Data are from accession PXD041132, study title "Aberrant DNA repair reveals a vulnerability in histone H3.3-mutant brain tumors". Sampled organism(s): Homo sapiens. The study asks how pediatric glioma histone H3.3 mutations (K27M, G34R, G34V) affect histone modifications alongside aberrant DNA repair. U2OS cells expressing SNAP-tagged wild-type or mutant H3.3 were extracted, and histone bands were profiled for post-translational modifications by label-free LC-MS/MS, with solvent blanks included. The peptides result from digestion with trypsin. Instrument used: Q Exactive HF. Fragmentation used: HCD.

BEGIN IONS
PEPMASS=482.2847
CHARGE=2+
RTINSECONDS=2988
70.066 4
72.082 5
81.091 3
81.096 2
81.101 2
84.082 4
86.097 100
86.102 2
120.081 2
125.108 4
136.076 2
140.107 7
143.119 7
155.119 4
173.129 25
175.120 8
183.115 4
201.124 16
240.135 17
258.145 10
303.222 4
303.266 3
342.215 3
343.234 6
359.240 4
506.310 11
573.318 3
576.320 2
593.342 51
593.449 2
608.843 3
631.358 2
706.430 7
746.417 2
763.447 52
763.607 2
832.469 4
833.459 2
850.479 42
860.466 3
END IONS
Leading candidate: LSGLSFK[Propionyl]R
Match probability: 90%
Mods: propionylation on K7; Chemical formula: C44H74N12O12; Explained intensity: 83%; Backbone bonds with an ion: 7 of 7; Protein: MARCKS-related protein (MARCKSL1, P49006)
What each peak is:
imm L/I 86.097
imm F 120.081
a2 173.129
y1 175.120
b2-H2O 183.115
b2 201.124
b3-H2O 240.135
b3 258.145
y2-NH3 342.215
y2 359.240
y3 506.310
y4-NH3 576.320
y4 593.342
y5 706.430
y6-NH3 746.417
y6 763.447
y7-H2O 832.469
y7-NH3 833.459
y7 850.479